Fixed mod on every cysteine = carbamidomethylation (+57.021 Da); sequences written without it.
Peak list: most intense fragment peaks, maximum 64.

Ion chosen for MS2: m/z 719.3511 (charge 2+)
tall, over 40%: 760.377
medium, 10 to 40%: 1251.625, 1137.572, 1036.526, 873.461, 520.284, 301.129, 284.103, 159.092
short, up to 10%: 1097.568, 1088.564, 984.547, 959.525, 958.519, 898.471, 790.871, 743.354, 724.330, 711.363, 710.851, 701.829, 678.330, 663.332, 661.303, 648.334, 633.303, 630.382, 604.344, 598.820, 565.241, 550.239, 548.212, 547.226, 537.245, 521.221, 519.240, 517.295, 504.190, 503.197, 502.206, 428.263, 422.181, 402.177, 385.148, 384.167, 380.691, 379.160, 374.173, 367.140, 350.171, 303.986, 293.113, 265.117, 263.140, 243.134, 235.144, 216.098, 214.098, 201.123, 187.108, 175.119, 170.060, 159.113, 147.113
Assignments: 175.12 (y1) | 422.18 (y3) | 550.24 (y4) | 663.33 (y5) | 760.38 (y6) | 380.69 (y6++) | 873.46 (y7) | 1036.53 (y8) | 1137.57 (y9) | 1251.63 (y10) | 301.13 (b2) | 402.18 (b3) | 565.24 (b4) | 678.33 (b5) | 743.35 (y6-NH3) | 284.10 (b2-NH3) | 384.17 (b3-H2O) | 385.15 (b3-NH3) | 547.23 (b4-H2O) | 548.21 (b4-NH3) | 661.30 (b5-NH3) | 537.25 (a4) | 216.10 (internal-NT) | 265.12 (internal-TY) | 379.16 (internal-NTY) | 159.09 (immonium W)
Proposed peptides:
  WNTYIPLQCSR	99%
Chemical formula: C64H96N18O18S; Monoisotopic mass: 1436.6871 Da; Error: +0.4 ppm; Explained intensity: 65%; Cleavages seen: 9 of 10; Protein's organism: Bos taurus
Likely also present: SVYENDVLEQLK [z=2] - 147.11 (y1) | 187.11 (b2) | 350.17 (b3) | 517.30 (y4) | 630.38 (y5) | 958.52 (y8)

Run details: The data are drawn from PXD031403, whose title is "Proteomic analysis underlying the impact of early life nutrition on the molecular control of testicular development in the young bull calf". Derived from Bos taurus. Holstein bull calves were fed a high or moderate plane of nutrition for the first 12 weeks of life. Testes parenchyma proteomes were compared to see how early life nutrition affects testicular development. Sample details: material: testes parenchyma. Cleavage enzyme: trypsin. Fragmentation was carried out by HCD, with Q Exactive as the instrument.